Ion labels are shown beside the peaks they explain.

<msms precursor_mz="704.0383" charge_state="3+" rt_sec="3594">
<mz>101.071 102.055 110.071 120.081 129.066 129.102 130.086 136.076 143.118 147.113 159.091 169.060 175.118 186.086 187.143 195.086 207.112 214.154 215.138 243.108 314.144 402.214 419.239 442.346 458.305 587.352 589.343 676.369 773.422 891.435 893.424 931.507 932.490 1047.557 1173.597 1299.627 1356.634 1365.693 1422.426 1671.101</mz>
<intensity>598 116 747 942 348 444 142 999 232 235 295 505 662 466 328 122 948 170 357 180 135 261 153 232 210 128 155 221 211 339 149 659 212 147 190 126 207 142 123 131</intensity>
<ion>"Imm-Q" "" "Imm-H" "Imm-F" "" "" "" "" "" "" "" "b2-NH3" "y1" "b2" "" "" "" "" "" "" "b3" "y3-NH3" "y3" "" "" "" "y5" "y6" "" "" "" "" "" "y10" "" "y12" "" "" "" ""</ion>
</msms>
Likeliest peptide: GQQITIIGHDNSGLSGLPFR (0.90)
Molecular formula: C92H148N28O29
Mass error: -1.7 ppm
Residues the ladder does not order: G1-Q2, I4-G8, H9-D10, N11-L14, G16-L17, P18-F19

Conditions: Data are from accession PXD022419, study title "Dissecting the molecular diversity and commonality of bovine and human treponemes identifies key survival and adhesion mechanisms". Experimental condition: material: cell pellet. Proteins were cut into peptides with trypsin. Which instrument? Q Exactive.